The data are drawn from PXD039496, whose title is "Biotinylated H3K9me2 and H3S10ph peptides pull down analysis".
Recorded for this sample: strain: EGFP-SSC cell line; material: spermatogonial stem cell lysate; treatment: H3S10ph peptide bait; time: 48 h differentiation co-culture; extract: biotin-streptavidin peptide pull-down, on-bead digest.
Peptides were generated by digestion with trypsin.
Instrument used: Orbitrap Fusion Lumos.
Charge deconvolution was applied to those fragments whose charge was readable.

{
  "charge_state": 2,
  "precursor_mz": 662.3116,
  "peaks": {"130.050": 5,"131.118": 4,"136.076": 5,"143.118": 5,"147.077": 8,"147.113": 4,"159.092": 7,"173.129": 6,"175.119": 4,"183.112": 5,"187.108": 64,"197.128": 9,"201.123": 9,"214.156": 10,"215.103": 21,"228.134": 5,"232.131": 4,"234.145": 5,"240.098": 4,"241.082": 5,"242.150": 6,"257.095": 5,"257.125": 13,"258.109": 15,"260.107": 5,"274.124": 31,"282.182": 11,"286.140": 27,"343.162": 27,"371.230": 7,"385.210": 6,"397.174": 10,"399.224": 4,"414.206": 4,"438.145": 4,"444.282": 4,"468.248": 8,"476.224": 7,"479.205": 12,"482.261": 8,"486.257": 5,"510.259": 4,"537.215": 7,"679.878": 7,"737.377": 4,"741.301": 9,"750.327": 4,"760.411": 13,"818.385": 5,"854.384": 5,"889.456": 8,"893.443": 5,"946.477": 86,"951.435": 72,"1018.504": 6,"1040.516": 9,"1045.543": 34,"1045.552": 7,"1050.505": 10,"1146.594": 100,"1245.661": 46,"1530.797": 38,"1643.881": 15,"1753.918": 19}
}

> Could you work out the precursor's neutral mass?
Using (m/z − 1.00728) × 2, the mass is 1322.609 Da.

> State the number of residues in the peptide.
Its length is 11 residues.

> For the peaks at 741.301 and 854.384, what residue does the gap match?
A difference of 113.083 is observed; it matches leucine or isoleucine (L/I), residue mass 113.084.

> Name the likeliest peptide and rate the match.
  LC[+57.0215]VPLFDGSC[+57.0215]R	0.99

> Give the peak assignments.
[(951.435, "y(8)"), (274.124, "b(2)"), (479.205, "y(4)"), (1050.505, "y(9)"), (741.301, "y(6)"), (476.224, "y(8)++"), (854.384, "y(7)"), (175.119, "y(1)")]